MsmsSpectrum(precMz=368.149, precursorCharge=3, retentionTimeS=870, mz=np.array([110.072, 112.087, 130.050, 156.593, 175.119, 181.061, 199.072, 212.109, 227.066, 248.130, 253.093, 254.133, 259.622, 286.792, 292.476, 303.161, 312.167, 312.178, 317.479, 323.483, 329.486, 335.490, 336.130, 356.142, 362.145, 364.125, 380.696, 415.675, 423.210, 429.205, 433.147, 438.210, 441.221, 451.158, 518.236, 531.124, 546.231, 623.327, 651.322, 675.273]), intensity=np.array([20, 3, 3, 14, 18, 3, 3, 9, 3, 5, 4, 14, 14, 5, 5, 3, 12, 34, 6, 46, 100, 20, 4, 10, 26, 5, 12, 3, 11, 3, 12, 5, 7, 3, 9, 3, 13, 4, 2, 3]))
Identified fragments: 110.072 is imm(H) | 112.087 is imm(R-NH3) | 156.593 is y2++ | 175.119 is y1 | 212.109 is y3-H2O++ | 227.066 is b2-H2O | 253.093 is int(DH) | 286.792 is y6+++ | 312.167 is y5-H3PO4++ | 312.178 is y2 | 335.490 is precursor-H3PO4+++ | 362.145 is precursor-H2O+++ | 364.125 is b3-H2O | 380.696 is y6-H3PO4++ | 415.675 is b7-H3PO4++ | 423.210 is y3-H2O | 438.210 is y7-H3PO4++ | 441.221 is y3 | 451.158 is b4-H3PO4 | 531.124 is b4-H2O | 623.327 is y5-H3PO4
Proposed peptide: EDHS[Phospho]LEHR, 0.99
Monoisotopic mass: 1101.4241 Da
Explained intensity: 46%
Cleavages seen: 4 of 7
Protein: Gamma-aminobutyric acid receptor-associated protein-like 2 (GABARAPL2, P60520)
Organism: Homo sapiens
Precursor neutral mass: 1101.425 Da

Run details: This sample is of Homo sapiens origin. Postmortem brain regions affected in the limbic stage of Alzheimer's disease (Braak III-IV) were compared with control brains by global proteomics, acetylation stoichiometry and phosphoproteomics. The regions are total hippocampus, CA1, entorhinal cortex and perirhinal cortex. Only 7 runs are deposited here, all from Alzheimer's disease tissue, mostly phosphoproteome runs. Sample conditions: material: brain tissue, entorhinal cortex; clinical group: Alzheimer's disease (Braak stage III-IV); extract: Fe(III)-IMAC phosphopeptide enrichment. Digestion: trypsin. The mass spectrometer used was Q Exactive HF, with HCD as the fragmentation method.